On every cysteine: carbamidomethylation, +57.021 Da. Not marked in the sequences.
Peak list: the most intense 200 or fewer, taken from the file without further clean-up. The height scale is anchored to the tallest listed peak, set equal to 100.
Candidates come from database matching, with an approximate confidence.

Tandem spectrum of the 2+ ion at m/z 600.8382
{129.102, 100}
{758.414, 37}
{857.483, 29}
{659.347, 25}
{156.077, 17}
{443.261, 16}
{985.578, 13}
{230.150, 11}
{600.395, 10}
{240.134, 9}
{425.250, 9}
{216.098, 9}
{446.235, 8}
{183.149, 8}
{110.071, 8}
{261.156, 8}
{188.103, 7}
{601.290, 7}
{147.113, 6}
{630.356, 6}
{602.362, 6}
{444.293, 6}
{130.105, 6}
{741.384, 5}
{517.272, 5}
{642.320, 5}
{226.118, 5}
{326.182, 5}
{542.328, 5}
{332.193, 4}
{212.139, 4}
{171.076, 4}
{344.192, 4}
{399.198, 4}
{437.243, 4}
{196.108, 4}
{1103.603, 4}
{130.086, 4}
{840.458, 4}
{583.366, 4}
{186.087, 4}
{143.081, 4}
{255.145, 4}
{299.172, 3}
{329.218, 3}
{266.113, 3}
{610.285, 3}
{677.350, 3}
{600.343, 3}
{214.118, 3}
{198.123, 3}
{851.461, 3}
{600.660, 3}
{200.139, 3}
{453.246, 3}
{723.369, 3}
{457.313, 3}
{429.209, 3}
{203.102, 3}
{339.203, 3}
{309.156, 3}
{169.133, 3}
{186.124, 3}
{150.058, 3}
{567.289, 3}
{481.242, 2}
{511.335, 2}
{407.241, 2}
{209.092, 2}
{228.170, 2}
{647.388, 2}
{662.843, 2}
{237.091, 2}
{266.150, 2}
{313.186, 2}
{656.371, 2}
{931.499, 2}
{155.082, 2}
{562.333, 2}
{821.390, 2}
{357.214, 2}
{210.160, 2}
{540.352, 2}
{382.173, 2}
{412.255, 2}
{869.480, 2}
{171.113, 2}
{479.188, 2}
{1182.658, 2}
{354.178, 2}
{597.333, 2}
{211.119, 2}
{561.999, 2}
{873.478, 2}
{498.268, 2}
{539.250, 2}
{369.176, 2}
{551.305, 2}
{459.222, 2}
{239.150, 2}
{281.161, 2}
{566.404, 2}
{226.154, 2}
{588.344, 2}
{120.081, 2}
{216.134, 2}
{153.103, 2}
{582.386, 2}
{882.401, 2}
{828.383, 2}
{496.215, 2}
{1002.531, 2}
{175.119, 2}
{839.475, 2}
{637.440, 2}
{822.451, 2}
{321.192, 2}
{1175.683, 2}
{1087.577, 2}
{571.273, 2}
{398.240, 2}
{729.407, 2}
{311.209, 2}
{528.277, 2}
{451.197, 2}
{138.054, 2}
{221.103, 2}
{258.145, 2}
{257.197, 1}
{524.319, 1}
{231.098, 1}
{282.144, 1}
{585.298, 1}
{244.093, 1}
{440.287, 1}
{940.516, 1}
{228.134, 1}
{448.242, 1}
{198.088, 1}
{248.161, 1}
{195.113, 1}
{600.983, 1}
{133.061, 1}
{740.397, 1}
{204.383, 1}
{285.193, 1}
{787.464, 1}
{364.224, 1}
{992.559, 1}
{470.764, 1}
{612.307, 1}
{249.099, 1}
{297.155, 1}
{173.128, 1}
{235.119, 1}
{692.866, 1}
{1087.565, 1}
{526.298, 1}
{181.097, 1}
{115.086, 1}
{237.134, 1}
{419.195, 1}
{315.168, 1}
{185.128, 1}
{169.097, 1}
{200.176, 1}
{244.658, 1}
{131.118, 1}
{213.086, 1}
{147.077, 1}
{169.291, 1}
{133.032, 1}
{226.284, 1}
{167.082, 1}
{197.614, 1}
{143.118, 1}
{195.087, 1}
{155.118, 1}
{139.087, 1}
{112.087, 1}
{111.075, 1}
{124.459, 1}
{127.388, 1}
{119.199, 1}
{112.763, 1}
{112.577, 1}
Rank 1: NTKVVGGVNANK
How sure: high, 99%
Modifications: none
Calculated monoisotopic mass: 1199.6622 Da
Error: -0.3 ppm
Explained intensity: 49%
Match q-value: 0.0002
Organism: Caenorhabditis elegans
Neutral mass: 1199.662 Da
Peptide ends: one end was not made by the enzyme
Order taken from the database: N1-T2
Peak labels: 129.102 y1-H2O, 130.086 y1-NH3, 130.105 y1-H2O isotope, 147.113 y1, 188.103 a2, 198.088 b2-H2O, 214.118 internal VGG, 216.098 b2, 261.156 y2, 311.209 internal TKV-H2O, 313.186 internal VVGG, 315.168 y3-NH3, 326.182 b3-H2O, 329.218 internal TKV, 332.193 y3, 344.192 b3, 399.198 internal VNAN, 425.250 b4-H2O, 429.209 y4-NH3, 443.261 b4, 446.235 y4, 470.764 b10 2+, 524.319 b5-H2O, 528.277 y5-NH3, 542.328 b5, 585.298 y6-NH3, 642.320 y7-NH3, 656.371 b7, 659.347 y7, 741.384 y8-NH3, 758.414 y8, 840.458 y9-NH3, 857.483 y9, 869.480 b9, 940.516 b10, 985.578 y10

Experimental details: Source species: Caenorhabditis elegans. Conditions of this sample: strain: syp-4::ha(ie29); gfp::cosa-1(meIs8); genotype: HA-tagged SYP-4, GFP-tagged COSA-1; material: meiotic nuclei from germline; time: young adult (48 hours after L1); medium: peptone-enriched nematode growth medium with E. coli OP50; treatment: bait: anti-HA antibody (SYP-4::HA); extract: anti-HA immunoprecipitation, in-gel digestion. Protein cleavage by chymotrypsin.